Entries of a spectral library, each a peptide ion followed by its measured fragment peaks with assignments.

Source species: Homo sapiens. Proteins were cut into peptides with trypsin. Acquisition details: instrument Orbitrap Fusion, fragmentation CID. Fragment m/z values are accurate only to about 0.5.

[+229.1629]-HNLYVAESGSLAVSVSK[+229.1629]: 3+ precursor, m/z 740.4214
> 376.39 26 y1
> 377.23 4 y1 isotope
> 427.37 4
> 462.37 3
> 463.38 53 y2
> 464.29 9
> 528.84 2
> 562.44 15 y3
> 563.56 3 y3 isotope
> 592.06 3
> 594.05 2
> 600.87 4 b9++
> 618.11 2
> 635.38 10 b10-H2O++
> 636.36 2
> 637.29 3
> 640.47 3
> 644.53 6 b10++
> 649.61 20 y4
> 654.40 2
> 664.64 2
> 677.94 2
> 682.96 2
> 686.94 7
> 691.93 21 b11-H2O++
> 696.23 2
> 701.28 9 b11++
> 705.18 7
> 707.28 3
> 707.97 2
> 708.62 5
> 709.95 2
> 712.57 2
> 713.71 6
> 715.18 2
> 716.27 2
> 719.36 27
> 722.51 8
> 723.70 2
> 724.49 3
> 725.24 3
> 726.09 5
> 727.32 5
> 728.57 11
> 729.80 2
> 731.31 7
> 748.72 8 y5
> 760.36 3
> 766.35 2
> 772.10 2
> 784.29 2
> 786.22 49 b13++
> 819.44 5
> 820.61 23 b14-H2O++
> 824.04 3
> 825.23 2
> 829.60 34 b14++
> 856.39 3
> 869.71 47
> 870.45 62 y15++
> 879.03 15 b15++
> 885.60 6
> 913.42 10
> 922.70 100 b16++
Confidence in the match: 0.99